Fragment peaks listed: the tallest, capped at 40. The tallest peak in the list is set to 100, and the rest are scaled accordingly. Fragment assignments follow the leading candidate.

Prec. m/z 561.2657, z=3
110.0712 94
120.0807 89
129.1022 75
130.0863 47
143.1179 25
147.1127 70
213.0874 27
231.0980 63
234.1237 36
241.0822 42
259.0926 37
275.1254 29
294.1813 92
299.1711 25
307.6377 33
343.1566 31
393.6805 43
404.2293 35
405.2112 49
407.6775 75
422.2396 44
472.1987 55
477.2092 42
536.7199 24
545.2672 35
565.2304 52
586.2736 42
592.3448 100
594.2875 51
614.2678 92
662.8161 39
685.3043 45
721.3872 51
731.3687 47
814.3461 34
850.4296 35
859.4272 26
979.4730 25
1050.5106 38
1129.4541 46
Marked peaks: 110.0712 [Imm-H], 120.0807 [Imm-F], 129.1022 [y1-H2O], 130.0863 [y1-NH3], 147.1127 [y1], 231.0980 [a2], 241.0822 [b2-H2O], 259.0926 [b2], 275.1254 [int. HH], 294.1813 [y2], 299.1711 [int. GIQ], 307.6377 [b5-H2O++], 343.1566 [b6-H2O++], 404.2293 [y3-H2O], 405.2112 [y3-NH3], 407.6775 [b7-H2O++], 422.2396 [y3], 472.1987 [b8-H2O++], 477.2092 [b4-H2O], 536.7199 [b9-H2O++], 565.2304 [b10-H2O++], 592.3448 [y5], 594.2875 [y10++], 614.2678 [b5-H2O], 662.8161 [y11++], 685.3043 [b6-H2O], 721.3872 [y6], 814.3461 [b7-H2O], 850.4296 [y7], 979.4730 [y8], 1050.5106 [y9], 1129.4541 [b10-H2O]
Peptide candidates: {"EEVHHAEEEGIQFK": "confident"}
Modified residues: none
Elemental formula: C73H108N20O26
Mass error: +0.5 ppm
Matched intensity: 86%
Bond coverage: 11 of 13
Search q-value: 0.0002
Protein match: NADPH-dependent glutamate synthase (gltA, A0A857DIQ5)
Residues: 322-335
Species: Dehalobacter restrictus
Observed mass: 1680.775 Da
Termini: one end was not made by the enzyme
Order not fixed by the main ion series: G10-I11

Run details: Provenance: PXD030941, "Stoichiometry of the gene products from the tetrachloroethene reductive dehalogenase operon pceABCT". The biological source of the sample is Dehalobacter restrictus. enzyme=trypsin. Measured on Orbitrap Exploris 480 (HCD).